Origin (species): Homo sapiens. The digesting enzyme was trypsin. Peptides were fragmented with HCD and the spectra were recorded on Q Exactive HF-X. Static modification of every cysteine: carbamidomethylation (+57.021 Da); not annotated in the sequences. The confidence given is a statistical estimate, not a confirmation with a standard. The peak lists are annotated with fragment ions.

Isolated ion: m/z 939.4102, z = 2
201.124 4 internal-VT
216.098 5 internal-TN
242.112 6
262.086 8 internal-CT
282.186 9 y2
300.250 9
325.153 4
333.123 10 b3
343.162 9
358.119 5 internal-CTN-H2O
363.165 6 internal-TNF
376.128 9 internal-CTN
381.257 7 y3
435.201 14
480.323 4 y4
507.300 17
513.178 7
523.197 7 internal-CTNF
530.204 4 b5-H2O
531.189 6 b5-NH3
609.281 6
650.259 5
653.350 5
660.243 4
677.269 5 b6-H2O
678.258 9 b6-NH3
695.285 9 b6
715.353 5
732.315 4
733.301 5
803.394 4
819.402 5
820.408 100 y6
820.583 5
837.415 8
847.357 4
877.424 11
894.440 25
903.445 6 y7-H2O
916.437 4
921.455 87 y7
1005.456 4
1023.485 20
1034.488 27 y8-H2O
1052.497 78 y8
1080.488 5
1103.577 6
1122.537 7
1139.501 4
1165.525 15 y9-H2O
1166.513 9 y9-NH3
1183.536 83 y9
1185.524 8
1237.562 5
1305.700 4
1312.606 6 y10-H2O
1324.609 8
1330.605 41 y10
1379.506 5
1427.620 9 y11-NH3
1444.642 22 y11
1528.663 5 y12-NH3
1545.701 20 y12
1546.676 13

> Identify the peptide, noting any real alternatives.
{"TACTNFMMTPY[Phospho]VVTR[Label:13C(6)]": 0.99}

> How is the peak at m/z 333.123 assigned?
Peak at m/z 333.123, assigned b3: the first 3 residues (TAC), charge 1+.

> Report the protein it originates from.
Mitogen-activated protein kinase 9 (MAPK9, P45984), residues 175 to 189.

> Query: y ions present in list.
y2, y3, y4, y6, y7, y8, y9, y10, y11 and y12.

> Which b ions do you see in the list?
b3 and b6.